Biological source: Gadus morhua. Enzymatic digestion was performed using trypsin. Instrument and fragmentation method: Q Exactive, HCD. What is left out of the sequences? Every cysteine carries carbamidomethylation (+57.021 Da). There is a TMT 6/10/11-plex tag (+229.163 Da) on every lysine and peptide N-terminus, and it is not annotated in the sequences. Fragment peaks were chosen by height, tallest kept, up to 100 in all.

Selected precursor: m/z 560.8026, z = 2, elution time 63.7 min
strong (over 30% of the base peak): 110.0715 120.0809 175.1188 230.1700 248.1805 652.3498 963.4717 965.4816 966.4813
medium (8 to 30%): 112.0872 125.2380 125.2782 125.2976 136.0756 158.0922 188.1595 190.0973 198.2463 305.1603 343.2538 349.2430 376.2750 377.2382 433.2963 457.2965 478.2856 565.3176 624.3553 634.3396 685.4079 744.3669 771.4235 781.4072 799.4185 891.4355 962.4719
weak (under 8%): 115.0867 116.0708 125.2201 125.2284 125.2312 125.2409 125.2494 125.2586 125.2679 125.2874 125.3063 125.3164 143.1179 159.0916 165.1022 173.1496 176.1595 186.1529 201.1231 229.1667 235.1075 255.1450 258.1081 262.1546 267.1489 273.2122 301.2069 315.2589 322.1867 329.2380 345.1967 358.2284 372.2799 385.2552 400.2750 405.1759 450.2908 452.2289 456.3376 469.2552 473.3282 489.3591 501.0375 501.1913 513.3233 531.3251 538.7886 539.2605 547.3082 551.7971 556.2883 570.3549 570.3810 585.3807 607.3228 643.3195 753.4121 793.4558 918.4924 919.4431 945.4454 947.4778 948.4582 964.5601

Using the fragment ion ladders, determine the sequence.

The precursor, m/z 560.8026 with charge state 2+, has neutral mass 1119.591 Da.

Starting from water plus a proton (19.018), the y series reads from the C-terminus:
y1 175.1188: +156.1010 = R
y2 322.1867: +147.0679 = F
y3 469.2552: +147.0685 = F
y4 556.2883: +87.0331 = S
y5 643.3195: +87.0312 = S
y6 744.3669: +101.0474 = T
MH+ - last y ion: 376.23 = F with the terminal +229.16

b ladder (N-terminus first), start = proton (1.007):
b1 377.2382: +376.2309 = F with the terminal +229.16
b2 478.2856: +101.0474 = T
b3 565.3176: +87.0320 = S
b4 652.3498: +87.0322 = S
b5 799.4185: +147.0687 = F
From: last b ion; to: whole peptide (MH+ - H2O); difference: 303.17 = a gap, perhaps F + R

FTSSFFR matches; calculated mass 1119.592 Da.

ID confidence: firm
Marked peaks: 120.0809 Imm-F, 230.1700 tag ion, 175.1188 y1, 652.3498 b4, 799.4185 b5, 771.4235 a5, 305.1603 y2-NH3, 744.3669 y6, 158.0922 y1-NH3, 634.3396 b4-H2O, 377.2382 b1, 565.3176 b3, 624.3553 a4, 478.2856 b2, 781.4072 b5-H2O, 112.0872 Imm-R-NH3, 349.2430 a1, 643.3195 y5, 322.1867 y2, 551.7971 precursor-H2O++, 452.2289 y3-NH3, 547.3082 b3-H2O, 556.2883 y4, 469.2552 y3, 450.2908 a2, 539.2605 y4-NH3